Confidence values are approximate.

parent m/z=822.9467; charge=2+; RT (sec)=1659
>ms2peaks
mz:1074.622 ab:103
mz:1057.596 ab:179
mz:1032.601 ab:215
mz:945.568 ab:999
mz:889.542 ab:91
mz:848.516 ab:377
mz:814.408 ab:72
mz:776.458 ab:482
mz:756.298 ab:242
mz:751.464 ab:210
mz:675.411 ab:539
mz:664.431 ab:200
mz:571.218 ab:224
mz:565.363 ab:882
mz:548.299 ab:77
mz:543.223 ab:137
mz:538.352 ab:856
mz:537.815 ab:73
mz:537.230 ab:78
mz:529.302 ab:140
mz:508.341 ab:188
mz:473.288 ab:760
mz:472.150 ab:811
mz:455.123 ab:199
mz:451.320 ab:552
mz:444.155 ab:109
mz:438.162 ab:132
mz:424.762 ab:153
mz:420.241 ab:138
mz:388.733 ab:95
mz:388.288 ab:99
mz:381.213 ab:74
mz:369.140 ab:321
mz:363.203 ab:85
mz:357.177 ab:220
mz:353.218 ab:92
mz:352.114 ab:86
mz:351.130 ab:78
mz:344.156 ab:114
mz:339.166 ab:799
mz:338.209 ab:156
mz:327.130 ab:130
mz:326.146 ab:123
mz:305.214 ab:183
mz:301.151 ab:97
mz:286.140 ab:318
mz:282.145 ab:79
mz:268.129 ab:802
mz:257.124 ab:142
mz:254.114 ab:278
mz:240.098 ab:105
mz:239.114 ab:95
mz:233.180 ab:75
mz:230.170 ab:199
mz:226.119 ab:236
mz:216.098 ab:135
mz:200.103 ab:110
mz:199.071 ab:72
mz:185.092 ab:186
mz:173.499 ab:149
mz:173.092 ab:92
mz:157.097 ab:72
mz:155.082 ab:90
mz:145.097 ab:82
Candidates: {"[Acetyl]-AATAQQSPPSVGGK[TMTpro]": "very strong, 99%"}
Error: -0.9 ppm
Share of listed intensity explained: 53%
Backbone bonds with an ion: 11 of 13
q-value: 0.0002
Observed mass: 1643.879 Da
Order not fixed by the main ion series: A1-A2
Assigned peaks:
451.320 → y1
508.341 → y2
565.363 → y3
664.431 → y4
751.464 → y5
848.516 → y6
945.568 → y7
473.288 → y7++
1032.601 → y8
185.092 → b2
286.140 → b3
357.177 → b4
268.129 → b3-H2O
339.166 → b4-H2O
157.097 → a2
145.097 → internal AT-CO
155.082 → internal AT-H2O
173.092 → internal AT
200.103 → internal AQ
216.098 → internal QS
257.124 → internal QQ
282.145 → internal SPP
301.151 → internal TAQ
326.146 → internal QQS-H2O
344.156 → internal QQS
381.213 → internal PPSV
305.214 → tag ion

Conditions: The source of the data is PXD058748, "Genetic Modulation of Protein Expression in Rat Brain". Species: Rattus norvegicus. Experimental condition: material: whole brain. The protein sample was treated with trypsin for digestion. Precursors were fragmented using HCD; instrument: Orbitrap Fusion.